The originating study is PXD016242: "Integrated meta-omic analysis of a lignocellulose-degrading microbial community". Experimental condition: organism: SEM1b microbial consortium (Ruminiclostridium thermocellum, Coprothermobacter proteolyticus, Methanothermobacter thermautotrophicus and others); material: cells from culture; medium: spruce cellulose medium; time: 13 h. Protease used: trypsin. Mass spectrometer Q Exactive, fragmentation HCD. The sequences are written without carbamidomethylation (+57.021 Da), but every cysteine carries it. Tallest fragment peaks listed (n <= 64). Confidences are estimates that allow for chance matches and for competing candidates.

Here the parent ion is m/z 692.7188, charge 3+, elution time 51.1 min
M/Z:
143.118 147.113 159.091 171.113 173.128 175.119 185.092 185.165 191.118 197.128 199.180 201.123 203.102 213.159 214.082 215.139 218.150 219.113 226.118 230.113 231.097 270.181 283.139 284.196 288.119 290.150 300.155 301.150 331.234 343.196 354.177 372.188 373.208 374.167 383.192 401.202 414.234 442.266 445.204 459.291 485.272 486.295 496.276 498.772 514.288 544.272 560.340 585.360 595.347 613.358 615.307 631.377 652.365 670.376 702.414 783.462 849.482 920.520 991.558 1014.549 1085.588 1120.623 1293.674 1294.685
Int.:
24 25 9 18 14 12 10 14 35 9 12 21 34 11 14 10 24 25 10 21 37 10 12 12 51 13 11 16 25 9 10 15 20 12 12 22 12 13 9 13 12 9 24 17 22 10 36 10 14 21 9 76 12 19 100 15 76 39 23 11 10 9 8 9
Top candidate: TEGLLVGISSGAAAFAATQIAK
Assignment confidence: 0.99
Formula: C92H154N24O30
Precursor error: +4.0 ppm
Explained intensity: 85%
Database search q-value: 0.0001
Protein match: Cysteine synthase (Cthe_1840, A3DGI2)
Position in protein: 261-282
Observed mass: 2075.135 Da
Matched peaks: 143.118 (int. GL-CO); 147.113 (y(1)); 171.113 (int. GL); 185.165 (int. LV-CO); 191.118 (int. AF-CO); 201.123 (y(2)-NH3); 203.102 (a(2)); 213.159 (int. LV); 218.150 (y(2)); 219.113 (int. AF); 230.113 (int. TQ); 231.097 (b(2)); 270.181 (int. LVG); 283.139 (int. ATQ-H2O); 284.196 (int. GLL); 288.119 (b(3)); 290.150 (int. AAF); 300.155 (int. EGL); 301.150 (int. ATQ); 331.234 (y(3)); 343.196 (y(7)-NH3^2); 372.188 (int. AATQ); 373.208 (a(4)); 383.192 (b(4)-H2O); 401.202 (b(4)); 414.234 (int. ATQI); 442.266 (y(4)-NH3); 459.291 (y(4)); 486.295 (a(5)); 496.276 (y(10)^2); 514.288 (b(5)); 560.340 (y(5)); 585.360 (a(6)); 595.347 (b(6)-H2O); 613.358 (b(6)); 631.377 (y(6)); 652.365 (b(7)-H2O); 670.376 (b(7)); 702.414 (y(7)); 783.462 (b(8)); 849.482 (y(8)); 920.520 (y(9)); 991.558 (y(10)); 1014.549 (b(11)); 1085.588 (b(12)); 1293.674 (y(14)); 1294.685 (y(14) isotope)